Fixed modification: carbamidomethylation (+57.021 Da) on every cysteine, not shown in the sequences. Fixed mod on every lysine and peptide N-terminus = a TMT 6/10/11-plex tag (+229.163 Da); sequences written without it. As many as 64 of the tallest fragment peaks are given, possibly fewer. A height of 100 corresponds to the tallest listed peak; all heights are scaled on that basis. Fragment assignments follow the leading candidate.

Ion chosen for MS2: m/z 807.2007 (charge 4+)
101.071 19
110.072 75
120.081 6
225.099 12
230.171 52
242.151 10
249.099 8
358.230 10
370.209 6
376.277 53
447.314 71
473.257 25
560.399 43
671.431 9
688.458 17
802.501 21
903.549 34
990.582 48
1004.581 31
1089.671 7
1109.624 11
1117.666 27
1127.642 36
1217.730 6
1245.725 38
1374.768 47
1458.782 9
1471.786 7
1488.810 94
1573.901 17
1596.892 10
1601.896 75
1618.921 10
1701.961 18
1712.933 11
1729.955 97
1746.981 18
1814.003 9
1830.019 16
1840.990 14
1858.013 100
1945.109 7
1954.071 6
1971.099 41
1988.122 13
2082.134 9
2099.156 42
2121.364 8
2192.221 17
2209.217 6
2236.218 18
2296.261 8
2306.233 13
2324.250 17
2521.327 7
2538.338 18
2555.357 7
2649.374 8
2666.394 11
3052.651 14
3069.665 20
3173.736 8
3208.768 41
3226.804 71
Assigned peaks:
mz,ion
376.277,y(1) +K
447.314,y(2) +A
560.399,y(3) +L
688.458,y(4) +Q
802.501,y(5) +N
903.549,y(6) +T
990.582,y(7) +S
1127.642,y(8) +H
358.230,b(1) +Q
473.257,b(2) +D
1004.581,b(5) +SSK
1117.666,b(6) +L
1245.725,b(7) +Q
1374.768,b(8) +E
1488.810,b(9) +N
1601.896,b(10) +L
1729.955,b(11) +Q
1858.013,b(12) +Q
1971.099,b(13) +L
2099.156,b(14) +Q
2236.218,b(15) +H
2538.338,b(18) +STN
2666.394,b(19) +Q
671.431,y(4)-17
1109.624,y(8)-18
1471.786,b(9)-17
1712.933,b(11)-17
1840.990,b(12)-17
1954.071,b(13)-17
2082.134,b(14)-17
2306.233,b(16)-17
2521.327,b(18)-17
2649.374,b(19)-17
1089.671,a(6)
1217.730,a(7)
1573.901,a(10)
1701.961,a(11)
1830.019,a(12)
225.099,int. HS
242.151,int. LQ
370.209,int. LQQ
101.071,immonium Q
110.072,immonium H
230.171,cleaved tag
Hits:
1) QDSSKLQENLQQLQHSTNQLAK: 99%
Mods: only the fixed ones; Formula: C129[13C]12H236N37[15N]3O45; Calculated mass: 3224.7722 Da; Error: +0.5 ppm; Share of listed intensity explained: 81%; Cleavages seen: 19 of 21; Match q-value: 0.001; Taxon: Homo sapiens

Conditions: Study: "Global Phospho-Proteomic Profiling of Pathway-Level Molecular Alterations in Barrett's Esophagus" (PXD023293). Sample source (organism): Homo sapiens. Pilot study mapping proteome and phosphoproteome changes in Barrett's esophagus lesions versus paired adjacent normal squamous tissue and biopsies from non-Barrett's patients. Two cohorts of ten biopsies each (discovery, deeply fractionated; validation, shallow) were TMT-multiplexed, with phosphopeptide enrichment. Experimental condition: material: esophageal biopsy; multiplexed: Barrett's esophagus, paired adjacent normal and non-Barrett's control biopsies. Proteins were proteolysed with trypsin. Spectra were acquired on Q Exactive HF-X. Where isotope peaks gave a fragment's charge, it was converted to its singly charged m/z.